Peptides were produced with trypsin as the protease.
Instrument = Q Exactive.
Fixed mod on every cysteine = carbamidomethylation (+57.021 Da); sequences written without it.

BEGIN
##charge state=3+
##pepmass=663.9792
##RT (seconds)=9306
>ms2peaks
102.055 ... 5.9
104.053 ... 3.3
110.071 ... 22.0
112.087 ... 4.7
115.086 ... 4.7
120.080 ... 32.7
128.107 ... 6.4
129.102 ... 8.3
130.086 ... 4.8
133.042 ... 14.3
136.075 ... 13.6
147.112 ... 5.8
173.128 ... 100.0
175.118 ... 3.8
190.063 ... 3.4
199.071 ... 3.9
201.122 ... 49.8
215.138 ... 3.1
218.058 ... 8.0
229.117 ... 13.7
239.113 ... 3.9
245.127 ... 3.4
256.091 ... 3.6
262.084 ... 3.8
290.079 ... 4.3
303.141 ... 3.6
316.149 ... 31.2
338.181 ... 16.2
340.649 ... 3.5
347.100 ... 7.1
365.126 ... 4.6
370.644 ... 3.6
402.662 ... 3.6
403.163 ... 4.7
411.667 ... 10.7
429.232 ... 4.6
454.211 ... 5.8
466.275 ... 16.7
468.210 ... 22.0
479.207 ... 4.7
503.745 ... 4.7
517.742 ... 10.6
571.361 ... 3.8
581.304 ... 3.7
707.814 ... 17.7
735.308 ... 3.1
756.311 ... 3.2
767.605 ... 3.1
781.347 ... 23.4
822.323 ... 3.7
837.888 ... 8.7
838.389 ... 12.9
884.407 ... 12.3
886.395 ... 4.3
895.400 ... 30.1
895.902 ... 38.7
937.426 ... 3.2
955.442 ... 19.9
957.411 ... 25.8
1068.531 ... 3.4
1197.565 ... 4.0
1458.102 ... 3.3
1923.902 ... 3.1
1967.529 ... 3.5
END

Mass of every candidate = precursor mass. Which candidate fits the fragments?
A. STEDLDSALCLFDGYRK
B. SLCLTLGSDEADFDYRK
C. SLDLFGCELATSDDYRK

Candidate C, SLDLFGCELATSDDYRK. How many b and y ions does each candidate match? 2 for A, 5 for B and 14 for C.

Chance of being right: 99%
Annotation: 102.055 [imm. E] | 112.087 [imm. R-NH3] | 120.080 [imm. F] | 129.102 [y(1)-H2O] | 130.086 [y(1)-NH3] | 133.042 [imm. C(cam)] | 136.075 [imm. Y] | 147.112 [y(1)] | 173.128 [a(2)] | 190.063 [int GC-CO] | 201.122 [b(2)] | 218.058 [int GC] | 229.117 [int LD] | 262.084 [int CE-CO] | 290.079 [int CE] | 316.149 [b(3)] | 347.100 [int GCE] | 365.126 [int FGC] | 403.163 [int CEL] | 429.232 [b(4)] | 466.275 [y(3)] | 581.304 [y(4)] | 707.814 [y(12)^2] | 781.347 [y(13)^2] | 837.888 [y(14)^2] | 838.389 [y(14)^2 isotope] | 884.407 [y(7)] | 886.395 [y(15)-H2O^2] | 895.400 [y(15)^2] | 895.902 [y(15)^2 isotope] | 937.426 [y(8)-H2O] | 955.442 [y(8)] | 1068.531 [y(9)] | 1197.565 [y(10)]